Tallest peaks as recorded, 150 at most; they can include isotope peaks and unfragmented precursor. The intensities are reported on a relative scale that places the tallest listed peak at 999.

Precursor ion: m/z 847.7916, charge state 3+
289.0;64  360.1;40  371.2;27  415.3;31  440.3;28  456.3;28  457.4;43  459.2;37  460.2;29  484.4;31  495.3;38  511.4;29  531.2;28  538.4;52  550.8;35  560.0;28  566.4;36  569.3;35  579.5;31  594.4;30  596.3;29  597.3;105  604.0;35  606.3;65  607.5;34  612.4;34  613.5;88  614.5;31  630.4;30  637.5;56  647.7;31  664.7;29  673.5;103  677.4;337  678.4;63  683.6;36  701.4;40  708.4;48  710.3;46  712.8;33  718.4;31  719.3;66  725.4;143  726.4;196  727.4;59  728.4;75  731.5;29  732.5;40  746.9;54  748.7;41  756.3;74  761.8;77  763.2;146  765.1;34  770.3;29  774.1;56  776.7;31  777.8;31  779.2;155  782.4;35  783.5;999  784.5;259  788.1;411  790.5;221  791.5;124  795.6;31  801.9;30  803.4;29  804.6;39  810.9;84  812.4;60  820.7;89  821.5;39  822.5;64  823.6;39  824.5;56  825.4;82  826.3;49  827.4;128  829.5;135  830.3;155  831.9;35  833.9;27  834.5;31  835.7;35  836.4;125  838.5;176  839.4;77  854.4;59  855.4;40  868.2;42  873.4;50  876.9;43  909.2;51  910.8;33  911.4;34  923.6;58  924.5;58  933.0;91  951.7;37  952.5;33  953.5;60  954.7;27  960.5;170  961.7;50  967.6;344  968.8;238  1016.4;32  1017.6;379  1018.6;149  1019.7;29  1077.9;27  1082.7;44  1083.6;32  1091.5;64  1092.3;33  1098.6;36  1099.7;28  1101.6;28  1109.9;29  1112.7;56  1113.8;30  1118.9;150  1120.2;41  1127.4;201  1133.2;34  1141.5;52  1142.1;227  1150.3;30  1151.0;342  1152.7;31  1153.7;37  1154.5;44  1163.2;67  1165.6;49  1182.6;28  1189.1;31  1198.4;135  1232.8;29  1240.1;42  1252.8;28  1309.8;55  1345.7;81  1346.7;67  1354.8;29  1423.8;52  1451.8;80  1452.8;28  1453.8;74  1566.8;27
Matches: {"LKPGDTIIEPTSGNTGIGLAM[+15.9949]VAAAK": 0.99}
Cleavages seen: 16 of 25; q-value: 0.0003; Taxon: Thermaerobacillus caldiproteolyticus; Precursor neutral mass: 2540.353 Da
What each peak is:
y5 459.2
b6-18 594.4
y6 606.3
b6 612.4
y7 677.4
y7 13C 678.4
b7-17 708.4
b7 725.4
b15^2 763.2
y17^2 788.1
y8 790.5
y9-18 829.5
b8 838.5
b8 13C 839.4
b19^2 933.0
y10 960.5
y10 13C 961.7
b9 967.6
b20^2 968.8
y11 1017.6
y11 13C 1018.6
b23^2 1127.4
y24-17^2 or y24-18^2 1142.1
y24^2 1151.0
b11 1165.6
b25^2 1198.4
y13 1232.8
b13 1309.8
b14 1423.8

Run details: The specimen is from Thermaerobacillus caldiproteolyticus. Sample details: strain: 1A02591; material: culture supernatant (secretome); medium: casein medium (0.3% casein, 0.2% yeast extract, artificial seawater, pH 7.5); time: 12 h growth at 55°C; extract: TCA/acetone precipitated proteins, trypsin digest; genome: JAEILW000000000. Digest: trypsin. Fragment spectra were generated by CID and measured on LTQ Orbitrap Elite. Fragment m/z values are accurate only to about 0.5.